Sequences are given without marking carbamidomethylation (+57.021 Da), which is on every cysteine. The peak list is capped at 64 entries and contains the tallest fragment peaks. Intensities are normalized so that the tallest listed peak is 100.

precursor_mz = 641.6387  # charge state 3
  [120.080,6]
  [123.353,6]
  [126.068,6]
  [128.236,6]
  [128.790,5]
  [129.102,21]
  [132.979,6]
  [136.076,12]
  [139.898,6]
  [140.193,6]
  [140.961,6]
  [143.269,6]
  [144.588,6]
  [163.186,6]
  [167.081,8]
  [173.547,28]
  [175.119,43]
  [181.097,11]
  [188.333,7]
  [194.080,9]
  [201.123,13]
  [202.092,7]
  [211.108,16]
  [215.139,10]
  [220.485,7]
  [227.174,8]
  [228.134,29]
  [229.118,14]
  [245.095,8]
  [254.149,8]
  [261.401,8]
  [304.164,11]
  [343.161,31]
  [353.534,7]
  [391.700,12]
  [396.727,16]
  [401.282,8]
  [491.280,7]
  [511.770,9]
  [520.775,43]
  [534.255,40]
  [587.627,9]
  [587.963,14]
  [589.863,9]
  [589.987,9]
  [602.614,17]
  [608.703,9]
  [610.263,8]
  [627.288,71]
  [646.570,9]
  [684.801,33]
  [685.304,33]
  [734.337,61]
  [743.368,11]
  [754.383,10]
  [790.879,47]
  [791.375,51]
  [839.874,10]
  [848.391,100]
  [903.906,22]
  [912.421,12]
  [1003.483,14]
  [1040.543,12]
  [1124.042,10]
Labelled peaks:
mz,ion
175.119,y1 +R
396.727,y6(2+)
534.255,y8(2+) +CD
627.288,y10(2+) +AD
684.801,y11(2+) +D
734.337,y12(2+) +V
790.879,y13(2+) +I
848.391,y14(2+) +D
912.421,y15(2+) +Q
228.134,b2 +VQ
343.161,b3 +D
839.874,y14-NH3(2+)
903.906,y15-NH3(2+)
211.108,b2-NH3
201.123,int DI-CO
229.118,int DI
136.076,imm(Y)
685.304,y11(2+)+i
791.375,y13(2+)+i
Candidate: VQDIVDADCDRYNALR (secure)
Modified residues: only the fixed ones
Formula: C79H127N25O29S
Share of listed intensity explained: 59%
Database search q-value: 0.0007
Measured neutral mass: 1921.894 Da
Order not fixed by the main ion series: A7-D8, C9-D10, R11-L15

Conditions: The digestion used trypsin. Instrument of acquisition: Orbitrap Fusion.